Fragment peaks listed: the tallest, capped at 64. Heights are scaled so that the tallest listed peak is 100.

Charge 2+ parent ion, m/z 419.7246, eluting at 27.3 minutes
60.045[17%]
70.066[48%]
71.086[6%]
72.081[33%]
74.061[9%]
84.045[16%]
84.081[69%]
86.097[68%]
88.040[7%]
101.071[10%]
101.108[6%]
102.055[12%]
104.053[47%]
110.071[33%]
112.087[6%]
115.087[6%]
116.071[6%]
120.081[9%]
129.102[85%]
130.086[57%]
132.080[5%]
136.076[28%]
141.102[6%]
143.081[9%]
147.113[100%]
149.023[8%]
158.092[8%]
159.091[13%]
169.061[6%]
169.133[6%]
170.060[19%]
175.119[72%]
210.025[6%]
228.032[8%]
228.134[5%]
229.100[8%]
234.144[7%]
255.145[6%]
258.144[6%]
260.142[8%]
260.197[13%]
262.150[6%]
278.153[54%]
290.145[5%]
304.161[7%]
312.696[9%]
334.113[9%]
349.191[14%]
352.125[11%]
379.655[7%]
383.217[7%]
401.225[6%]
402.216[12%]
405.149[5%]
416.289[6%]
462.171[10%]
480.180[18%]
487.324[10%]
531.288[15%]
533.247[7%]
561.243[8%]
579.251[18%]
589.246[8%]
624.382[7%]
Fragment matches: {"147.113": "y1 +K", "260.197": "y2 +L", "416.289": "y4 +GV", "487.324": "y5 +A", "624.382": "y6 +H", "312.696": "y6 2+", "352.125": "b3 +[Acetyl]-GDH", "480.180": "b5 +AG", "579.251": "b6 +V", "129.102": "y1-H2O", "130.086": "y1-NH3", "334.113": "b3-H2O", "405.149": "b4-H2O", "462.171": "b5-H2O", "561.243": "b6-H2O", "228.134": "int AGV", "72.081": "Imm-V", "84.081": "Imm-K-NH3", "86.097": "Imm-L/I", "88.040": "Imm-D", "101.108": "Imm-K", "110.071": "Imm-H"}
ID: [Acetyl]-GDHAGVLK
Confidence: moderate
Also possible: n/a

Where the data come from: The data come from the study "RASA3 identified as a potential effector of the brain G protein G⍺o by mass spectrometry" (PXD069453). Material from Mus musculus was analysed. Experimental condition: material: whole brain lysate immunoprecipitate; treatment: anti-Gαo IP, GDP; dose: 100 µM nucleotide; extract: gel plug in-gel tryptic digest. The proteins underwent trypsin digestion. Instrument = Q Exactive Plus; fragmentation = HCD.